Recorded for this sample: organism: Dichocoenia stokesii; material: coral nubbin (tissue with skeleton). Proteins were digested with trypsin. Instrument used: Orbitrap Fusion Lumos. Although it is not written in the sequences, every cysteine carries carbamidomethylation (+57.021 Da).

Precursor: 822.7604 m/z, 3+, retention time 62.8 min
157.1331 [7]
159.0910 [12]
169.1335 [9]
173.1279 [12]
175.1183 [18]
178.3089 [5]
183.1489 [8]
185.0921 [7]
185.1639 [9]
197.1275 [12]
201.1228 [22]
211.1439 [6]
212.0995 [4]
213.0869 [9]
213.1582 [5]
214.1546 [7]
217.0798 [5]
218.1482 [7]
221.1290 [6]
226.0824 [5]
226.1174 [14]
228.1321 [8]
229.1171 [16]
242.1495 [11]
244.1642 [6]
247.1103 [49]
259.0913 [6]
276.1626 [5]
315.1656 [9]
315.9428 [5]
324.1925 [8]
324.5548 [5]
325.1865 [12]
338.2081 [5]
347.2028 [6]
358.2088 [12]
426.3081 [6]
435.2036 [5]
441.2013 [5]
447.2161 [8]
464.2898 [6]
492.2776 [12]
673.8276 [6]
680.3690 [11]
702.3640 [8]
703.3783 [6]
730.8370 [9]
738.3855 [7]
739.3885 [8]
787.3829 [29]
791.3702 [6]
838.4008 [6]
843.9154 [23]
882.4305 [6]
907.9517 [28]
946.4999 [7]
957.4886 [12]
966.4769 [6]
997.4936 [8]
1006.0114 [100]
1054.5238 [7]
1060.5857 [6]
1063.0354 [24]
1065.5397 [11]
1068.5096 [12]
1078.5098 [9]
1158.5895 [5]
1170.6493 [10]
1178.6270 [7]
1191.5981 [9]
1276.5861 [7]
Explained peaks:
1006.0114	y18^2
787.3829	y14^2
907.9517	y16^2
1063.0354	y19^2
843.9154	y15^2
201.1228	a2
175.1183	y1
229.1171	b2
197.1275	PV internal
957.4886	y17^2
325.1865	LNP internal
315.1656	SLN internal
169.1335	PV-CO internal
730.8370	y13^2
324.1925	b3-H2O
228.1321	LN internal
997.4936	y18-NH3^2
1054.5238	y19-NH3^2
347.2028	y3
673.8276	y12^2
259.0913	EE internal
703.3783	y6
Best hit: [Acetyl]-VSLNPVQILNQGAEEERAETAR (prob. 99%)
Calculated mass: 2465.2510 Da
Bond coverage: 12 of 21
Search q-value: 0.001
Order not fixed by the main ion series: V1-S2, Q11-E16, R17-E19, T20-A21
Probable co-eluting peptide: LAGPQLVQMFIGDGAK (2+, m/z 822.94): y2 218.1482, b3 242.1495, y5 447.2161, y10 1065.5397, y11 1178.6270